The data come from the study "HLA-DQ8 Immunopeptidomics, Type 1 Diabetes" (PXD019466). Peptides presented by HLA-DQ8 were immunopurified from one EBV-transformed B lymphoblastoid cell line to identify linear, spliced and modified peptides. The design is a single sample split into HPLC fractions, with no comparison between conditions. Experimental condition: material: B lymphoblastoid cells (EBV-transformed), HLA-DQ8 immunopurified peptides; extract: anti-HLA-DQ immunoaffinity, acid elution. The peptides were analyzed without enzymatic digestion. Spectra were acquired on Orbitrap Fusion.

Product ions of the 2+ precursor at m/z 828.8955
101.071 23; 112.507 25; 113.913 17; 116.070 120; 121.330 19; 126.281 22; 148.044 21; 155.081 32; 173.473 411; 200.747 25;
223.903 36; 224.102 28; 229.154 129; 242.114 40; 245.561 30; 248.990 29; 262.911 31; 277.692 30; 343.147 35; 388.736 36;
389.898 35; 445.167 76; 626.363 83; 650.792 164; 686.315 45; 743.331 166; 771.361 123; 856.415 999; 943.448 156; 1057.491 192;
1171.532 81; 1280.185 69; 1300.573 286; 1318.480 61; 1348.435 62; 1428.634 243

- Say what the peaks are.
  y1 +P	116.07
y2 +L	229.15
b6	743.33
b7 +I	856.42
b8 +S	943.45
b9 +N	1057.49
b10 +N	1171.53
b11 +E	1300.57
b11^2	650.79
b12 +Q	1428.63
b13^2 +L	771.36
int(SNNE)	445.17
imm Q	101.07

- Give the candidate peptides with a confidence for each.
  DDQRDLISNNEQLP, very high, 99%

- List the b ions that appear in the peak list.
  b6, b7, b8, b9, b10, b11, b12 and b13.